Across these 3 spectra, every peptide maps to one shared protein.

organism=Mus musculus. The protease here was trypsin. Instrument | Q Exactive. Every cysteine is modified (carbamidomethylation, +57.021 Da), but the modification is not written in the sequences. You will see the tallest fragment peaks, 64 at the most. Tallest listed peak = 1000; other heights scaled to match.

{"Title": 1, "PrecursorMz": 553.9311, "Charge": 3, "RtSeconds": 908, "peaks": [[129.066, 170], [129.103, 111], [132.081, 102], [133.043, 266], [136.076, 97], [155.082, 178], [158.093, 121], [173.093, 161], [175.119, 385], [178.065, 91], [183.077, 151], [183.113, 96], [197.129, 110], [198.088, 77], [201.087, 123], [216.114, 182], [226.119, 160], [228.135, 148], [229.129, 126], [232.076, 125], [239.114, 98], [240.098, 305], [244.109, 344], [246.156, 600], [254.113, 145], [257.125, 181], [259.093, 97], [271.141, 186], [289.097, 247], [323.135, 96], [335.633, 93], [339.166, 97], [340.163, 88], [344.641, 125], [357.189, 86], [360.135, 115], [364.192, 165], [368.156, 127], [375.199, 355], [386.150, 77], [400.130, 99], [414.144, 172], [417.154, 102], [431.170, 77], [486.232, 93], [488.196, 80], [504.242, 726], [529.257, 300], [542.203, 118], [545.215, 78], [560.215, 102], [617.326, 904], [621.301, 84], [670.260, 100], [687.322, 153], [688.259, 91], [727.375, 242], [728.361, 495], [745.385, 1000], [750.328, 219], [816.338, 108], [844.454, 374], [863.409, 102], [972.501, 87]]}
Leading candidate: EAACQQQVQIEEAR (0.99)
Identified fragments:
imm(C(cam))	133.043
y1-NH3	158.093
a2	173.093
y1	175.119
b2-H2O	183.077
b2	201.087
int. QV	228.135
y2-NH3	229.129
int. AC	232.076
y4-NH3++	244.109
y2	246.156
b3-H2O	254.113
int. QQ	257.125
int. EE	259.093
int. CQ	289.097
y3-H2O	357.189
int. ACQ	360.135
y6-H2O++	364.192
y3	375.199
b4-H2O	414.144
int. CQQ	417.154
int. AACQ	431.170
y4-H2O	486.232
int. ACQQ	488.196
y4	504.242
b5-H2O	542.203
int. CQQQ	545.215
b5	560.215
y5	617.326
b6-H2O	670.260
y6-H2O	727.375
y6-NH3	728.361
y6	745.385
b7	816.338
y7	844.454

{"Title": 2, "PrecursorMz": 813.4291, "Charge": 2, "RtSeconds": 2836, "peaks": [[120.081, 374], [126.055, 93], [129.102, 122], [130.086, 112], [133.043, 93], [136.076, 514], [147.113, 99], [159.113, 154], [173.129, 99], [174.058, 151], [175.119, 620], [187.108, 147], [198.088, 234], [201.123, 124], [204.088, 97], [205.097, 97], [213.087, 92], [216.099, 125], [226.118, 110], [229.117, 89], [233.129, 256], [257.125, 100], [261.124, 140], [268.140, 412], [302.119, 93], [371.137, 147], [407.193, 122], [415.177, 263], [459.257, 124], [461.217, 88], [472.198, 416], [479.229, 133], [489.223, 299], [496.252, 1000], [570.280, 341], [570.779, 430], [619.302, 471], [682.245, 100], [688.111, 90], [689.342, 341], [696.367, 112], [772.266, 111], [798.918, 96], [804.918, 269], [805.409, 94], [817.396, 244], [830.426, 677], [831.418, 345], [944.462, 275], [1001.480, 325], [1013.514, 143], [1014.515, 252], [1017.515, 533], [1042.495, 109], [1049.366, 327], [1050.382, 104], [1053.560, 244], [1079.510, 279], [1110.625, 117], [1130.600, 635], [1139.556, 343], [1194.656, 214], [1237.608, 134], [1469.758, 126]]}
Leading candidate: (-17.03)-QRLDISIQSLGPCR (0.99)
Identified fragments:
imm(C(cam))	133.043
y1	175.119
b2	268.140
y3-NH3	415.177
y4-NH3	472.198
b4-NH3	479.229
y4	489.223
b4	496.252
y6	689.342
b6	696.367
precursor-NH3++	804.918
y7	817.396
y9	1017.515
y10	1130.600
b11	1194.656

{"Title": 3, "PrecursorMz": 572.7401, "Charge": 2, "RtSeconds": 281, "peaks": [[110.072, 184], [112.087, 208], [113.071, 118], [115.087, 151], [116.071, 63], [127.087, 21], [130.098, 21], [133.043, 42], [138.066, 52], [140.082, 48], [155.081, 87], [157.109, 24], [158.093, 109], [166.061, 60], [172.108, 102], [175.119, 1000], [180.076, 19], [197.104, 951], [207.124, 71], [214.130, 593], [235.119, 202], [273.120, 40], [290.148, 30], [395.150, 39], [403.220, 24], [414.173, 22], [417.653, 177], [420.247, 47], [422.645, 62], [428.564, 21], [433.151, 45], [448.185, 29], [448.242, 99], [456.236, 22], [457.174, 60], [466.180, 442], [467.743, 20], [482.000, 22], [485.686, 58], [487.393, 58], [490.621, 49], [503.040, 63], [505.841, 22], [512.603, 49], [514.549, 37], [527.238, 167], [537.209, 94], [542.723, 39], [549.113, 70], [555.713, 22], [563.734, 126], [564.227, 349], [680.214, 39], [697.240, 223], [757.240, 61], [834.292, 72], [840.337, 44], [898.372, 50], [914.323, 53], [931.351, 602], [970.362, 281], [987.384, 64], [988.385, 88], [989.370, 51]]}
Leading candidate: GRPHCSCDR (0.99)
Identified fragments:
imm(H)	110.072
imm(R-NH3)	112.087
imm(C(cam))	133.043
y1-H2O	157.109
y1-NH3	158.093
y1	175.119
b2-NH3	197.104
int. PH-CO	207.124
b2	214.130
int. PH	235.119
y2-NH3	273.120
y2	290.148
int. PHC	395.150
y6++	417.653
a4	420.247
y3-NH3	433.151
b4	448.242
y7-H2O++	457.174
y7++	466.180
b8++	485.686
y4	537.209
precursor-H2O++	563.734
precursor-NH3++	564.227
y5-NH3	680.214
y5	697.240
int. PHCSCD	757.240
y6	834.292
y7-NH3	914.323
y7	931.351
b8	970.362

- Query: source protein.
  Agrin (Agrn, A2ASQ1).